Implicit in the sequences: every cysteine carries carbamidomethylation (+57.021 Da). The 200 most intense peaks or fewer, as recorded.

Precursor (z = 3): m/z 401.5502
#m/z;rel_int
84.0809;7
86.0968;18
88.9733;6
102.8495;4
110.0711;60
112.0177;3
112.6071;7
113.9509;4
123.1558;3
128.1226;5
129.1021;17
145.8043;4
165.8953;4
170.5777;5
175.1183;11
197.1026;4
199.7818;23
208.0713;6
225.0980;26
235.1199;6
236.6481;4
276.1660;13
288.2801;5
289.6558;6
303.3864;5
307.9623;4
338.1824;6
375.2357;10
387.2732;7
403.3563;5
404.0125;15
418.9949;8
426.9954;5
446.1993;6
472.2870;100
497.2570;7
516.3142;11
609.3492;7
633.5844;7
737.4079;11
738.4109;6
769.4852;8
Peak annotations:
175.1183: y1 +R
276.1660: y2 +T
375.2357: y3 +V
472.2870: y4 +P
236.6481: y4++
609.3492: y5 +H
737.4079: y6 +Q
225.0980: b2 +SH
338.1824: b3 +I
197.1026: a2
235.1199: HP internal
86.0968: imm. L/I
110.0711: imm. H
738.4109: y6 iso1
First choice: SHIQQHPVTR (confidence 99%)
Modifications: none
Formula: C51H83N19O15
Share of listed intensity explained: 59%
Cleavages seen: 8 of 9
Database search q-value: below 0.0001
Species: Schistosoma mansoni
Observed mass: 1201.629 Da

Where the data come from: Source organism: Schistosoma mansoni. Sample conditions: material: esophageal fragment of adult worm; time: adult, 45 days after mouse infection. Digestion was done with trypsin. Instrument | Q Exactive HF.